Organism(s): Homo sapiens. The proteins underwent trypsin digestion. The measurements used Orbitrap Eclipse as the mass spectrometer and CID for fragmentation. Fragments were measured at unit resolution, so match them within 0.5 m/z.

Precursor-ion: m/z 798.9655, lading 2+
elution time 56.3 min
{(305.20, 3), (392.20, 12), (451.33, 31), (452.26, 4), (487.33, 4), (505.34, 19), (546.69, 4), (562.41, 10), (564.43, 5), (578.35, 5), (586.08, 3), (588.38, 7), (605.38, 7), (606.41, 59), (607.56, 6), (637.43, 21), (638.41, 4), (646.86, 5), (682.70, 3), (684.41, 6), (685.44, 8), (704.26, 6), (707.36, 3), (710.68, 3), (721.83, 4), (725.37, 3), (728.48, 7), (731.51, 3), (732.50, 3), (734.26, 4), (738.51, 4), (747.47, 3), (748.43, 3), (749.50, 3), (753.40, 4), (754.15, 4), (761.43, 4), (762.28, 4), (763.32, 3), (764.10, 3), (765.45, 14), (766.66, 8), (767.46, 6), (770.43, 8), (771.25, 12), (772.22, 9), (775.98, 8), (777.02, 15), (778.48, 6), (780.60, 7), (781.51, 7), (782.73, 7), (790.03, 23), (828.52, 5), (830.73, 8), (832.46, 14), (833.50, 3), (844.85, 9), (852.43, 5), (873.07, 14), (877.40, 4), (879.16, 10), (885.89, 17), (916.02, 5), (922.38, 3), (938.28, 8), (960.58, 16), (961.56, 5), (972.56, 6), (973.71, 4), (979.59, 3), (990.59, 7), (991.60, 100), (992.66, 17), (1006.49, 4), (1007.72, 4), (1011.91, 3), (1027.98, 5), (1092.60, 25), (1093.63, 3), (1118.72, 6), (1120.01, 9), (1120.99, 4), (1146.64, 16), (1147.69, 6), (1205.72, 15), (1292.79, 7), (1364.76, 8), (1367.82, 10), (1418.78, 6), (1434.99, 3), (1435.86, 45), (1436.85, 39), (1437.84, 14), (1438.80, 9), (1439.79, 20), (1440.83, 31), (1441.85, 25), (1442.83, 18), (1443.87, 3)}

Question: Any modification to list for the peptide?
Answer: Yes, a TMTpro tag on the N-terminus and a TMTpro tag on K8.

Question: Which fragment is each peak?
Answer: y1+ +K[TMTpro] = 451.33 | y2+ +W = 637.43 | y3+ +Q = 765.45 | y5+ +PE = 991.60 | y6+ +T = 1092.60 | y7+ +L = 1205.72 | b1+ +[TMTpro]-S = 392.20 | b2+ +L = 505.34 | b3+ +T = 606.41 | b5+ +PE = 832.46 | b6+ +Q = 960.58 | b7+ +W = 1146.64 | y3-H2O+ = 747.47 | b2-H2O+ = 487.33 | b3-H2O+ = 588.38 | b4-H2O+ = 685.44 | a3+ = 578.35 | precursor-H2O++ = 790.03 | y1+ isotope = 452.26 | b3+ isotope = 607.56 | y2+ isotope = 638.41 | b5+ isotope = 833.50 | b6+ isotope = 961.56 | y5+ isotope = 992.66 | y6+ isotope = 1093.63 | b7+ isotope = 1147.69

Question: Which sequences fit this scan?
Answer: [TMTpro]-SLTPEQWK[TMTpro]
Estimated probability: 99%

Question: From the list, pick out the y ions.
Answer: y1, y2, y3, y5, y6 and y7.

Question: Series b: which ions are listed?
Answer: b1, b2, b3, b5, b6 and b7.

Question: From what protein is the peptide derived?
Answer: Immunoglobulin lambda-1 light chain (P0DOX8), residues 183 to 190 (not unique: other genes encoding it, 6).